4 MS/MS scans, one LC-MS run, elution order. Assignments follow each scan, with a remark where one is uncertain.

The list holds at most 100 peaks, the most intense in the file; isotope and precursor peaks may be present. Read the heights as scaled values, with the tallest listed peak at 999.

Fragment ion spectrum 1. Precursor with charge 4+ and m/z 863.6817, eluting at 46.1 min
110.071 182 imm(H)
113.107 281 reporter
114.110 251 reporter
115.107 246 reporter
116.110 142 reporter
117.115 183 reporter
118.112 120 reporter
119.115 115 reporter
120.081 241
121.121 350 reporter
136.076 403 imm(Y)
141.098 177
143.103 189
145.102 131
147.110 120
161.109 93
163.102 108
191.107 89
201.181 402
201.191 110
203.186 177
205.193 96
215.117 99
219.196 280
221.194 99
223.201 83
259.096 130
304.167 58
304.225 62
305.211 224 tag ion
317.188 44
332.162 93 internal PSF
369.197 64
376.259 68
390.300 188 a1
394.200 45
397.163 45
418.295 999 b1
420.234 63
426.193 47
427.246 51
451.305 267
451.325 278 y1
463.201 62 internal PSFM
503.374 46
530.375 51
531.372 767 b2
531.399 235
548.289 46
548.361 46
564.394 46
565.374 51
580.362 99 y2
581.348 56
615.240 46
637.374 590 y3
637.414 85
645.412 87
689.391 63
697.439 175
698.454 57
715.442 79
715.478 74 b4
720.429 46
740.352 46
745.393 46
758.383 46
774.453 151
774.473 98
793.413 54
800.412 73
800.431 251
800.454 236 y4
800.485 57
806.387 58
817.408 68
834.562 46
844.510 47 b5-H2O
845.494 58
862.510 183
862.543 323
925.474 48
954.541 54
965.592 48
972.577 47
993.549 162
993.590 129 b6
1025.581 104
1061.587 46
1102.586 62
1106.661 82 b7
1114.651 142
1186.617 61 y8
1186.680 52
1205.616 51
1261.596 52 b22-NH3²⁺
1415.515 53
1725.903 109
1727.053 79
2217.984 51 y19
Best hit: (+304.21)-IIPSFMIQGGDFTHGN(+0.98)GMGGESIYGEK(+304.21) [65%]; alternatively (+304.21)-IIPSFMIQGGDFTHGNGMGGESIYGEK(+304.21) at M+1 [15%]; alternatively (+304.21)-IIPSFMIQ(+0.98)GGDFTHGNGMGGESIYGEK(+304.21) [5%]

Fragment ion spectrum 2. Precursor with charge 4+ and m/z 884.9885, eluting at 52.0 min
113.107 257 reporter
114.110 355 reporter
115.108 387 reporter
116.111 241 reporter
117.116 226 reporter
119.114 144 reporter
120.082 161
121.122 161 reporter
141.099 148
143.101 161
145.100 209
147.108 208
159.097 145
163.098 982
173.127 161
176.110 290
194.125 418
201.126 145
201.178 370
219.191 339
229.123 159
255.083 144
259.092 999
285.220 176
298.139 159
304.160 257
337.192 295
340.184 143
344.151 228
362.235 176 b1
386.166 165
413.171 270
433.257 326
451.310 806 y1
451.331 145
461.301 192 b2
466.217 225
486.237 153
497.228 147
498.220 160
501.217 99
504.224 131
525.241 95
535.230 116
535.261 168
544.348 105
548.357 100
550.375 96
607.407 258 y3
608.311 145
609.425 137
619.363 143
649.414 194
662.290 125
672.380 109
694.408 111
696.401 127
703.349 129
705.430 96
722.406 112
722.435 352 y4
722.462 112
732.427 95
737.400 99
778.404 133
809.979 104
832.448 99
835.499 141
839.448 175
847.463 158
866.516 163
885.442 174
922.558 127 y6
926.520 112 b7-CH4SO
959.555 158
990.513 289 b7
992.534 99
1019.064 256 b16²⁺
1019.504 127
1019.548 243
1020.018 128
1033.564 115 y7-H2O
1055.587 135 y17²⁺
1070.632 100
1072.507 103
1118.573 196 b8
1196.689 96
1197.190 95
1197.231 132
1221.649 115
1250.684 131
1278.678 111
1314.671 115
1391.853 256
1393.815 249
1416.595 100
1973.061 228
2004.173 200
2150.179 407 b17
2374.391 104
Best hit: (+304.21)-GVM(+15.99)LGPDQPVILHMLDIPPAAESLN(+0.98)GVK(+304.21) [85%]

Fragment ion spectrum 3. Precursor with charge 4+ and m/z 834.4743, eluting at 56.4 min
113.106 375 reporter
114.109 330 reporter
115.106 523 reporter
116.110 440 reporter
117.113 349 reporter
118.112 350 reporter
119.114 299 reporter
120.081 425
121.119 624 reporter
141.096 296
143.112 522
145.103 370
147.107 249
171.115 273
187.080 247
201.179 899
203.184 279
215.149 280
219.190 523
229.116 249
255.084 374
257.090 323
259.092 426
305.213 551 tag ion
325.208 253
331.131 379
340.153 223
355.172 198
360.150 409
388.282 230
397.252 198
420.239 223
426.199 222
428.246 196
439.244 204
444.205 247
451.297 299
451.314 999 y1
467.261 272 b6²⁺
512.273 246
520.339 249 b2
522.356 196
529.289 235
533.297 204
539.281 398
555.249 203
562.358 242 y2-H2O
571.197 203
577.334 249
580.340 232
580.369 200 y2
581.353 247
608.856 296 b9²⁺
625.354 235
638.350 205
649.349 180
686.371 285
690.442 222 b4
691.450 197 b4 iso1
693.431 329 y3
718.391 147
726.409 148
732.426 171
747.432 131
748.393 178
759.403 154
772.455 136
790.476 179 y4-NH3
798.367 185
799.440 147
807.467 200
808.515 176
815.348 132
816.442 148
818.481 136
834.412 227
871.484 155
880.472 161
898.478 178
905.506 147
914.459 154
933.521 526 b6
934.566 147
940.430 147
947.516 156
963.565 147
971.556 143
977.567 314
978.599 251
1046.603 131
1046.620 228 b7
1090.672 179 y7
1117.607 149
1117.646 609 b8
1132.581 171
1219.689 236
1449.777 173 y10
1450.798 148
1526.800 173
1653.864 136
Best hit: K(+304.21)SGLQDLAVLTGGDLITEELGLNLEK(+304.21) [90%]

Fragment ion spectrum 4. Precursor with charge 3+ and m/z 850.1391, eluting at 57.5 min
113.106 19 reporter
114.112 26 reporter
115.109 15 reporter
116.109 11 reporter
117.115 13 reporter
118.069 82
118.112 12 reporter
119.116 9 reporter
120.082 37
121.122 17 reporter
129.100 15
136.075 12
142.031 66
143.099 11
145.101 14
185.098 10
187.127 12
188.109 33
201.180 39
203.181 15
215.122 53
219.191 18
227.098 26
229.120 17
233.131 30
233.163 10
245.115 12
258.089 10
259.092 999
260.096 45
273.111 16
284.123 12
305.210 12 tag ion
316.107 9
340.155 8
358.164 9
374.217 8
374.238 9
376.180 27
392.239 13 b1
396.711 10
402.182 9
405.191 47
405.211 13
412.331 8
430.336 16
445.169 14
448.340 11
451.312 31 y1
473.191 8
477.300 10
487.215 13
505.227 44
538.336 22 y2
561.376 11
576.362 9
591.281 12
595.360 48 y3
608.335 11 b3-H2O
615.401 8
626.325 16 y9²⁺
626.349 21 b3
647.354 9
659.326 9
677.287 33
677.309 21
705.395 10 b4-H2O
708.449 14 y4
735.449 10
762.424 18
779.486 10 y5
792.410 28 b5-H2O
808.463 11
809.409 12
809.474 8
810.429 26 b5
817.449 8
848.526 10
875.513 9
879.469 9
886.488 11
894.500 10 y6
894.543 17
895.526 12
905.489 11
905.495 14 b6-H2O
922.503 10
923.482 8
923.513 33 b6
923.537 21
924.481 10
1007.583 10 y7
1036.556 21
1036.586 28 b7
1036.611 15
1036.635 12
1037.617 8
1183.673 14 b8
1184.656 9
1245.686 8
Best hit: (+304.21)-SFSPSIIFIDEIDAIGSK(+304.21) at M+1 [90%]

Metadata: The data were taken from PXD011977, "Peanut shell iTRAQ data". The material is from Arachis hypogaea. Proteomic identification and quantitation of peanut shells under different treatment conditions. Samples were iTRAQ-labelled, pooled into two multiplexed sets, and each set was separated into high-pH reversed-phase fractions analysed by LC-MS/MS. Protein digestion was performed with trypsin. Source instrument: TripleTOF 5600.